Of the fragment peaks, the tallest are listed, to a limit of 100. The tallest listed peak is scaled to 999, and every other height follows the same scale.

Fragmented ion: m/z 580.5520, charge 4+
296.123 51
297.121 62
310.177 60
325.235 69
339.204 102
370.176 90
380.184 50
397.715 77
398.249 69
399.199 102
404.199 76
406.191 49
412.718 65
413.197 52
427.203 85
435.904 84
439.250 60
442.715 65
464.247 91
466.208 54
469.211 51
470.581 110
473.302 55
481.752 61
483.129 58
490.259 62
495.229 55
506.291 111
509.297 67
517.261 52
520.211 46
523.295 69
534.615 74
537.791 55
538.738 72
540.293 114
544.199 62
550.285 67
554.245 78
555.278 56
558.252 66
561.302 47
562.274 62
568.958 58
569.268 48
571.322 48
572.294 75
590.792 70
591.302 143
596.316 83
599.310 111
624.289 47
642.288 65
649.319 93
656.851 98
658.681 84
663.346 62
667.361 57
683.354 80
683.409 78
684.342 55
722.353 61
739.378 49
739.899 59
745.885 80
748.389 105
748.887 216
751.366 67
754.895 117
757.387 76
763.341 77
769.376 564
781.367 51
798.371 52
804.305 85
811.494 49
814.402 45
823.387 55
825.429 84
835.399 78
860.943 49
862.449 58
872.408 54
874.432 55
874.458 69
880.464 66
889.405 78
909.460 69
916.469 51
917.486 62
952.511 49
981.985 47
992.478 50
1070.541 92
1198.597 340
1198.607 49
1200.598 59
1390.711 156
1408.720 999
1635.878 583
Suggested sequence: IDKQNPQSPIQTSLSKEDYK - probable, 90%
Molecular formula: C100H163N27O36
Calculated monoisotopic mass: 2318.1754 Da
Error: +1.5 ppm
Explained intensity: 35%
Bond coverage: 9 of 19
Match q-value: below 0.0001
Order not fixed by the main ion series: I1-K3, Q4-N5, P6-Q7, P9-I10, T12-L14, S15-K16, E17-D18, Y19-K20
Fragment assignments:
310.177 y2
339.204 b3-H2O
404.199 b7-NH3^2
412.718 b7^2
554.245 y4
561.302 b10^2
571.322 a5
590.792 y10-H2O^2
599.310 b5
739.378 y13-H2O^2
748.389 y13^2
751.366 y6-H2O
769.376 y6
860.943 y15^2
874.458 b16-H2O^2
909.460 y16-NH3^2
981.985 y17^2
1070.541 y9
1198.597 y10
1390.711 y12-H2O
1408.720 y12

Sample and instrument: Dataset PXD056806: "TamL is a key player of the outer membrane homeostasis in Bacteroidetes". Source species: Flavobacterium johnsoniae. Conditions of this sample: medium: CYE medium. Proteolytic enzyme: trypsin. Which instrument? timsTOF Pro.